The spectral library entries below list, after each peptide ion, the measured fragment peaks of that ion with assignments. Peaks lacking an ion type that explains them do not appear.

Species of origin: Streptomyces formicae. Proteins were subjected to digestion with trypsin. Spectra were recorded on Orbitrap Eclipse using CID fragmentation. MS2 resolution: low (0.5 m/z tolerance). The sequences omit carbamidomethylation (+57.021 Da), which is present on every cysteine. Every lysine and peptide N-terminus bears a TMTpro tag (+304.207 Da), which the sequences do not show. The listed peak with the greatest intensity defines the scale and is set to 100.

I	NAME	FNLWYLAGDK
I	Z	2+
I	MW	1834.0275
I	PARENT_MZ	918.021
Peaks
1384.75: 100 = b9
1383.85: 41 = y9
1367.70: 4 = b9-NH3
1270.65: 5 = y8 13C
1269.68: 35 = y8
1212.69: 71 = b7
1157.60: 8 = y7 13C
1156.62: 68 = y7
1142.67: 13 = b6 13C
1141.59: 67 = b6
1029.52: 11 = b5 13C
1028.53: 66 = b5
1000.59: 9 = a5
971.56: 7 = y6 13C
970.54: 71 = y6
952.49: 3 = y6-H2O
909.34: 16 = prec-H2O++
866.45: 8 = b4 13C
865.50: 72 = b4
837.52: 16 = a4
808.46: 6 = y5 13C
807.51: 60 = y5
694.45: 60 = y4
680.29: 4 = b3 13C
679.42: 50 = b3
651.47: 13 = a3
624.29: 6 = y3 13C
623.37: 61 = y3
605.27: 3 = y3-H2O
566.34: 32 = y2 or b2
452.28: 23 = b1
451.34: 65 = y1
424.19: 5 = a1
$$$$
Chance of being right: 0.99